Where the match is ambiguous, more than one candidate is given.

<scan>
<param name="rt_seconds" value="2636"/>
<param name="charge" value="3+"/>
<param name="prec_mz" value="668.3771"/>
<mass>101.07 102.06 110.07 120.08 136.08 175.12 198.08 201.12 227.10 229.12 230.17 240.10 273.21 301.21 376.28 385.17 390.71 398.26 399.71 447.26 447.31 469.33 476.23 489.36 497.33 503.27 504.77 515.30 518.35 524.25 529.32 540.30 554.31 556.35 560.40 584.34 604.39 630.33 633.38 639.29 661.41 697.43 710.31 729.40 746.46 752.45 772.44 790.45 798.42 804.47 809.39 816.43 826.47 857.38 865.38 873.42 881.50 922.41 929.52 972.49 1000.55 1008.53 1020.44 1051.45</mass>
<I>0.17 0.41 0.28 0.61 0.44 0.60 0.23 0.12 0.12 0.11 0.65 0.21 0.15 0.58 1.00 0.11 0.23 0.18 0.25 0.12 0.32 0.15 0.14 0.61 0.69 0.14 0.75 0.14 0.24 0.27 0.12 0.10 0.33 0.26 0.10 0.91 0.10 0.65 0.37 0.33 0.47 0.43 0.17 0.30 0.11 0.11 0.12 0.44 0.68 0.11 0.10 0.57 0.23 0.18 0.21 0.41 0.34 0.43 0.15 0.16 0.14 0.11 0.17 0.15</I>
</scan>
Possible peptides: {"(tmt)-GEVDVSLANVEGDLK(tmt)": "99%"}
Modified residues: a TMT 6/10/11-plex tag on the N-terminus and a TMT 6/10/11-plex tag on K15
Chemical formula: C81[13C]8H149N19[15N]2O30
Error: +5.3 ppm
Share of listed intensity explained: 33%
Protein match: Neuroblast differentiation-associated protein AHNAK (AHNAK, Q09666)
Position in protein: 3235-3249
Precursor neutral mass: 2002.109 Da
Stretches of unproven order: G1-V3, N9-V10
What each peak is: y(1) at 376.28; b(6)-H2O at 798.42; whole tag at 230.17; b(4) at 630.33; y(2) at 489.36; b(6) at 816.43; y(4) at 661.41; y(5) at 790.45; imm. E at 102.06; b(5) at 729.40; b(7) at 929.52; b(8) at 1000.55; b(3) at 515.30; y(5)-H2O at 772.44; y(3) at 604.39

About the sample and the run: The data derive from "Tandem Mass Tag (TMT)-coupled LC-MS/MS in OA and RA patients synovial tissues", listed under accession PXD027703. Sample origin: Homo sapiens. Recorded for this sample: run type: fraction series; material: synovial tissue; mixed groups: rheumatoid arthritis pools and osteoarthritis pools; extract: high pH reversed-phase peptide fraction. enzyme=trypsin. Mass spectrometer Q Exactive, fragmentation HCD.